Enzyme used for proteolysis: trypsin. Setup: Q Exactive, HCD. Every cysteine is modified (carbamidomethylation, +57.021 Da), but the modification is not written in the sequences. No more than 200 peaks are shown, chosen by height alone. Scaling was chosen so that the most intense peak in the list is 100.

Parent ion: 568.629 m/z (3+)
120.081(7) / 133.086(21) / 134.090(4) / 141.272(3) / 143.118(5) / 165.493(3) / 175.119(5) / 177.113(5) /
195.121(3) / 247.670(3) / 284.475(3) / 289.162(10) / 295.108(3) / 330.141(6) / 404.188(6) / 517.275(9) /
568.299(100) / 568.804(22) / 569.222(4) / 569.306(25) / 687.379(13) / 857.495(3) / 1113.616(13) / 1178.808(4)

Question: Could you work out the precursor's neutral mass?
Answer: 1702.865 Da, found by subtracting 1.00728 from the m/z and multiplying the difference by 3.

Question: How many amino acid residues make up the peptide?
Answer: Residues: 15.

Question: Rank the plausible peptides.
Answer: SNQLFQEGLGLLDNR (confidence 99%)

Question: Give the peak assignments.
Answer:
175.119 y1
289.162 y2
404.188 y3
517.275 y4
687.379 y6
857.495 y8
330.141 b3
120.081 Imm-F

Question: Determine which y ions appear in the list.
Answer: y1, y2, y3, y4, y6 and y8.

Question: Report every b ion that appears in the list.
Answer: b3.